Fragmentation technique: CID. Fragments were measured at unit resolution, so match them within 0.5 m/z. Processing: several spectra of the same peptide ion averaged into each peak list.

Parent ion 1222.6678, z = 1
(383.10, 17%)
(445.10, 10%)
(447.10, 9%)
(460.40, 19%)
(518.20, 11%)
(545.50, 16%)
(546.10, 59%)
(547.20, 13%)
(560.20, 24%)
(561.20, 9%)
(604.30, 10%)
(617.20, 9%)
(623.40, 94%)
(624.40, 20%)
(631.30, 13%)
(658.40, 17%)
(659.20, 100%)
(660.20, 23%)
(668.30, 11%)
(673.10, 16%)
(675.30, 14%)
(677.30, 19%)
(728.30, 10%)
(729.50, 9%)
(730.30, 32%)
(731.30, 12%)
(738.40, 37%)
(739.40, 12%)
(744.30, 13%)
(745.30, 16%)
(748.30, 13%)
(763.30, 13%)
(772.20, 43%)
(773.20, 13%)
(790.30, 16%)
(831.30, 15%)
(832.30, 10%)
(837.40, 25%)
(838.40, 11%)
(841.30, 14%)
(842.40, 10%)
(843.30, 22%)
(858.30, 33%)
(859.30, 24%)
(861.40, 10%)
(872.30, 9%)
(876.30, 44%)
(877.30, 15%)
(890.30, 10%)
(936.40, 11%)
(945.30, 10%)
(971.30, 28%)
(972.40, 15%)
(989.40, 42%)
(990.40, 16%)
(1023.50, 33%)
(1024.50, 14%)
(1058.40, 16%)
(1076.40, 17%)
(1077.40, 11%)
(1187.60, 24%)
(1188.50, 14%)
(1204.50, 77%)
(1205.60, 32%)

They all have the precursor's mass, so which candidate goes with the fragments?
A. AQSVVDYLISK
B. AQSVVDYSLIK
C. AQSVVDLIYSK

A: AQSVVDYLISK. The b and y ions that match come to 10 for A, 8 for B and 7 for C.

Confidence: confident, 99%
Identified fragments:
ion	m/z
y5	623.40
y5 iso1	624.40
y6	738.40
y6 iso1	739.40
b7-H2O	745.30
b7	763.30
y7	837.40
y7 iso1	838.40
b8-H2O	858.30
b8	876.30
b8 iso1	877.30
y8	936.40
b9	989.40
b9 iso1	990.40
y9	1023.50
y9 iso1	1024.50
b10-H2O	1058.40
b10	1076.40
b10 iso1	1077.40
p-H2O	1204.50